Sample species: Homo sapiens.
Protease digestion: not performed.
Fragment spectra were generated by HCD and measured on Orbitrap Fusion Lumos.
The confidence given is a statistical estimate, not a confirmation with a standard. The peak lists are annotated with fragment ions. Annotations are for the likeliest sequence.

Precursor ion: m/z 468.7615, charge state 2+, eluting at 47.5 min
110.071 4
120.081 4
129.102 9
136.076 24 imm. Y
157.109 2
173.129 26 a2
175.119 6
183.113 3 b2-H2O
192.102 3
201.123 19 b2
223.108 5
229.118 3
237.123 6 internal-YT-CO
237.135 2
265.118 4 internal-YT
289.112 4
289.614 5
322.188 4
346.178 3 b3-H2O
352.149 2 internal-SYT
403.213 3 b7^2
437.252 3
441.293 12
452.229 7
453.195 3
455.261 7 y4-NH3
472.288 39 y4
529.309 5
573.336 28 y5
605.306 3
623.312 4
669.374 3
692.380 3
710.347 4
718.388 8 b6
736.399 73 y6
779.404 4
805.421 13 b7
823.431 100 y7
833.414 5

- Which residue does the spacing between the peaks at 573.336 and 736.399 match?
  gap=163.063; residue=tyrosine (Y); residue mass=163.063

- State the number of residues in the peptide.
  Number of residues: 8.

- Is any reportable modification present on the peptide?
  No, nothing to report.

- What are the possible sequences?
  ISYTPRSI
Probability: 99%
Could also be: none

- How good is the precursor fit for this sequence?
  The deviation from the calculated m/z of 468.7611 is +0.9 ppm.

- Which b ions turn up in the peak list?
  b2, b6 and b7.

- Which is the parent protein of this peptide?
  C-C motif chemokine 23 (CCL23, P55773), residues 56 to 63.